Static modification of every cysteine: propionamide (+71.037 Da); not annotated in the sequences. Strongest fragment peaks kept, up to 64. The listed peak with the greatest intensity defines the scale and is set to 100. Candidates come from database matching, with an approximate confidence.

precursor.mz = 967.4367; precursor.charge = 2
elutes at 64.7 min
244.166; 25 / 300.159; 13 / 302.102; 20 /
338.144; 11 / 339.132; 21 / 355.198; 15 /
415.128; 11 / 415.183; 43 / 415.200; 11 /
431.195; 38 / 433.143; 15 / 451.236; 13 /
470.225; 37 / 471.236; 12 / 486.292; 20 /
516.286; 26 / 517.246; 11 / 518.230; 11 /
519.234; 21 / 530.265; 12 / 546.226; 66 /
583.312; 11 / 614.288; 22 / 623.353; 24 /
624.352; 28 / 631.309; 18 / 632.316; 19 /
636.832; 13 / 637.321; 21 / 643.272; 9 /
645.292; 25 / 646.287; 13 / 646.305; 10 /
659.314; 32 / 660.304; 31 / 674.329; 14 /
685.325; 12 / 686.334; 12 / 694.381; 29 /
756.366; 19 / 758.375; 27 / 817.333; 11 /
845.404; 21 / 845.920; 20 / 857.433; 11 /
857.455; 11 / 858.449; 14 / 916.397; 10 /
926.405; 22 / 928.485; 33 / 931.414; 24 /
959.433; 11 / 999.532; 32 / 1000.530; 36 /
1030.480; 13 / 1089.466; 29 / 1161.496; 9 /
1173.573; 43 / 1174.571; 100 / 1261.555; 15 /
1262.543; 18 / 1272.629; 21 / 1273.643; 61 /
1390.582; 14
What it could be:
#1 LGEMIETAYGENFACSK, 90%
Monoisotopic mass: 1932.8598 Da
Precursor mass error: -0.5 ppm
Taxon: Homo sapiens
Order not fixed by the main ion series: L1-E3, T7-A8, G10-K17
Fragment ions:
m/z 300.159: b3
m/z 431.195: b4
m/z 756.366: b7-H2O
m/z 845.404: b8
m/z 926.405: y8
m/z 1089.466: y9
m/z 1261.555: y11
m/z 1390.582: y12
Likely co-fragmented peptide: IEGDMIVCAAYAHELPK [z=2] - y2 244.166, b4 415.183, y4 486.292, b5 546.226, y5 623.353, b7 758.375, y7 857.455, y8 928.485, y9 999.532, y10 1173.573

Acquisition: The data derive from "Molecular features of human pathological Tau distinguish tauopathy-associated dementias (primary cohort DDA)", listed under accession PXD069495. The biological material was derived from Homo sapiens. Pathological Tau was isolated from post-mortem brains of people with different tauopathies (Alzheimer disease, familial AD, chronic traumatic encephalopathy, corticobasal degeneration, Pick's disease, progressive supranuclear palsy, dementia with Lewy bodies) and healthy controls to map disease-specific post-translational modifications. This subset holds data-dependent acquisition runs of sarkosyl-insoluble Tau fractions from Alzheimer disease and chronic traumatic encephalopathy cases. Sample details: material: cerebral cortex; clinical group: chronic traumatic encephalopathy; extract: sarkosyl-insoluble fraction. Digest: trypsin. For these measurements the instrument was timsTOF Pro.